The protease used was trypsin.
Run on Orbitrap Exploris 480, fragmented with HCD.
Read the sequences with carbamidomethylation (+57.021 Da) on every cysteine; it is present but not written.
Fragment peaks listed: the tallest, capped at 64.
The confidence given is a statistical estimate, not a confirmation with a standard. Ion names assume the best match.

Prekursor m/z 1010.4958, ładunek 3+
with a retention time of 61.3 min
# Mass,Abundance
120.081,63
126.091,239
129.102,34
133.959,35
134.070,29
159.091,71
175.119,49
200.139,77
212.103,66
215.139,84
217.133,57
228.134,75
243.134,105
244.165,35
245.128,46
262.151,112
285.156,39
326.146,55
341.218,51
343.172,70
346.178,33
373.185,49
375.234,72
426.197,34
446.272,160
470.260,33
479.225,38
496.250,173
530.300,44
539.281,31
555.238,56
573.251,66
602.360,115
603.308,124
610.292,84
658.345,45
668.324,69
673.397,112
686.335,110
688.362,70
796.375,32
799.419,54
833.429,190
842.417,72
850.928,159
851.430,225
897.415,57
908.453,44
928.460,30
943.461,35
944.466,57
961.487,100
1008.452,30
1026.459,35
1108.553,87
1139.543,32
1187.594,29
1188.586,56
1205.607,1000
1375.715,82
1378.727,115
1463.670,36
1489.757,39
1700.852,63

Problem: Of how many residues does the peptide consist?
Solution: The peptide is 27 residues long.

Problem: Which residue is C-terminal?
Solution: Arginine, symbol R.

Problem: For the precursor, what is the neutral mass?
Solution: 3028.466 Da, found by subtracting 1.00728 from the m/z and multiplying the difference by 3.

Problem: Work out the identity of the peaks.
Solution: immonium F at 120.081, immonium K(ac)-NH3 at 126.091, immonium W at 159.091, y_1 at 175.119, int. NP at 212.103, a_2 at 215.139, int. PF-CO at 217.133, int. GGL at 228.134, b_2 at 243.134, int. PF at 245.128, y_2 at 262.151, int. NK(+42.01) at 285.156, int. NPN at 326.146, int. GGLI at 341.218, int. PFQ at 373.185, y_3 at 375.234, y_4 at 446.272, int. PNNK(+42.01) at 496.250, b_6-H2O at 555.238, b_6 at 573.251, y_6 at 602.360, y_11++ at 603.308, a_7 at 658.345, b_7-H2O at 668.324, y_7 at 673.397, b_7 at 686.335, y_12++ at 688.362, b_8 at 799.419, y_8 at 833.429, y_15-NH3++ at 842.417, y_15++ at 850.928, y_15++ isotope at 851.430, b_9 at 928.460, y_9-NH3 at 944.466, y_9 at 961.487, y_10 at 1108.553, y_11-H2O at 1187.594, y_11-NH3 at 1188.586, y_11 at 1205.607, y_12 at 1375.715, y_13 at 1489.757, y_15 at 1700.852

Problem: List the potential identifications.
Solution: IESEGGLIETWNPNNK(+42.01)PFQCAGVALSR (90%)

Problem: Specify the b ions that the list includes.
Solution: b2, b6, b7, b8 and b9.

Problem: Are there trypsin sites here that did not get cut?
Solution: No.